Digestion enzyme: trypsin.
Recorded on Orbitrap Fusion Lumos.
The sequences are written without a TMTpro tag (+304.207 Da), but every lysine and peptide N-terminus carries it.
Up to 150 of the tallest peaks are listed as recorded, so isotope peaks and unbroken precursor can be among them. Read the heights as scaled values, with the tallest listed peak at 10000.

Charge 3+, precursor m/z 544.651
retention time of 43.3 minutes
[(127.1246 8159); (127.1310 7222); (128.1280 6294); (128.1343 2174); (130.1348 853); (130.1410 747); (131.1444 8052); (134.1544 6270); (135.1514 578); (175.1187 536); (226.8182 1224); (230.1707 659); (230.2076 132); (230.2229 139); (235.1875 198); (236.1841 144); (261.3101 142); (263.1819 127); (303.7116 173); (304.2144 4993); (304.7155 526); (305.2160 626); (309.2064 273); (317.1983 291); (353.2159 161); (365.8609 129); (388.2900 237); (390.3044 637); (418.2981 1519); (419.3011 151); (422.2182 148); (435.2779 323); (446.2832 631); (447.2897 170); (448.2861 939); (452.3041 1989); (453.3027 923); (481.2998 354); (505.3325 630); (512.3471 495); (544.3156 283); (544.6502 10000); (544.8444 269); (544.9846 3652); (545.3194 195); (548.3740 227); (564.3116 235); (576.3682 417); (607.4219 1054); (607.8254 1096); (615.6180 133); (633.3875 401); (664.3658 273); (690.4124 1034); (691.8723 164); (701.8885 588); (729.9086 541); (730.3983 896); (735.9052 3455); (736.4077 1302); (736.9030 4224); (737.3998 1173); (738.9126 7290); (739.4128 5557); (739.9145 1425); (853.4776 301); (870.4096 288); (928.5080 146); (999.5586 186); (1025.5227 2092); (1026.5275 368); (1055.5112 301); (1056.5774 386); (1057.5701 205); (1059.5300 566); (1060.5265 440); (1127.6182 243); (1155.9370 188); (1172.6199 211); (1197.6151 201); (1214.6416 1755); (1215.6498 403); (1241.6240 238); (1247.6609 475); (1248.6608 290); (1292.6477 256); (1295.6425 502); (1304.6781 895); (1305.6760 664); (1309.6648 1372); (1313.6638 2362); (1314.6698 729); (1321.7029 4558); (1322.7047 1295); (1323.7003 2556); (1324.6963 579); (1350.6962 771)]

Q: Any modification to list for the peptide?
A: No, none.

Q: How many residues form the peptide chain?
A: The peptide has 10 residues.

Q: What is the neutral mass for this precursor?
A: (m/z − 1.00728) × 3 = 1630.931 Da.

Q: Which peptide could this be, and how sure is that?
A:
#1 ISAGGYGDKR (confidence 0.99)

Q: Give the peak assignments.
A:
mz,ion
127.1246,reporter
127.1310,reporter
128.1280,reporter
128.1343,reporter
130.1348,reporter
130.1410,reporter
131.1444,reporter
134.1544,reporter
135.1514,reporter
175.1187,y1
304.2144,y2²⁺
304.7155,y2²⁺ M+1
305.2160,whole tag
353.2159,y3-NH3²⁺
390.3044,a1
418.2981,b1
419.3011,b1 M+1
505.3325,b2
544.6502,precursor³⁺
544.9846,precursor³⁺ M+1
545.3194,precursor³⁺ M+2
548.3740,a3
564.3116,y8²⁺
576.3682,b3
607.4219,y2
607.8254,y9²⁺
633.3875,b4
690.4124,b5
853.4776,b6
999.5586,y6
1025.5227,b8
1026.5275,b8 M+1
1056.5774,y7
1127.6182,y8
1197.6151,y9-NH3
1214.6416,y9
1215.6498,y9 M+1